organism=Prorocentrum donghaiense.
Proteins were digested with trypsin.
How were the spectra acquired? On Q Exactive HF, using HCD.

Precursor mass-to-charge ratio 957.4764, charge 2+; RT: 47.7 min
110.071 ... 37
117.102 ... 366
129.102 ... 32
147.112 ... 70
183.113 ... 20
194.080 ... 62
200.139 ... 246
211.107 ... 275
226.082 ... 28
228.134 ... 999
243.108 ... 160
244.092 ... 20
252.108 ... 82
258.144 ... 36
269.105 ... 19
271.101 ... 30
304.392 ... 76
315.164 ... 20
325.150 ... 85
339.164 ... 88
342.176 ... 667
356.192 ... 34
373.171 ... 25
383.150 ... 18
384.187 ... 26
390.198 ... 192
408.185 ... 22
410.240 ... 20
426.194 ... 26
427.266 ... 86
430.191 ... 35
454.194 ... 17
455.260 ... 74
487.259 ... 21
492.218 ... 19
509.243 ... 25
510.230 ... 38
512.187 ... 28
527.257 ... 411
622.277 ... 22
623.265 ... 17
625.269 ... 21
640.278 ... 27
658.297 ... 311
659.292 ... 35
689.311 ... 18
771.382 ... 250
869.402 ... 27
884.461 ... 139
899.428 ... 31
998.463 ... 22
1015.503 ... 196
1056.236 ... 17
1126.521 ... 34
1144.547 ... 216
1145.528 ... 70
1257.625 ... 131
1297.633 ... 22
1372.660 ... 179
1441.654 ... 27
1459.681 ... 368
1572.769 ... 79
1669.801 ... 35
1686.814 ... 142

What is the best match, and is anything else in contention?
VQNLSDLEMLLMHNEK - secure, 99%

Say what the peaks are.
147.112,y1
390.198,y3
527.257,y4
658.297,y5
771.382,y6
884.461,y7
1015.503,y8
1144.547,y9
1257.625,y10
1372.660,y11
1459.681,y12
1572.769,y13
1686.814,y14
228.134,b2
342.176,b3
455.260,b4
129.102,y1-H2O
258.144,y2-H2O
373.171,y3-NH3
509.243,y4-H2O
510.230,y4-NH3
1669.801,y14-NH3
899.428,y15-NH3++
211.107,b2-NH3
325.150,b3-NH3
200.139,a2
427.266,a4
226.082,NE-H2O internal
243.108,QN internal
244.092,NE internal
252.108,HN internal
269.105,MH internal
315.164,NLS internal
356.192,QNL internal
383.150,MHN internal
430.191,NLSD internal
487.259,LEML internal
512.187,MHNE internal
110.071,Imm-H

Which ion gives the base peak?
The ion b2 accounts for m/z 228.134: the first 2 residues (VQ), charge 1+.

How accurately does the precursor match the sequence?
The m/z calculates to 957.4766, so the error is -0.2 ppm.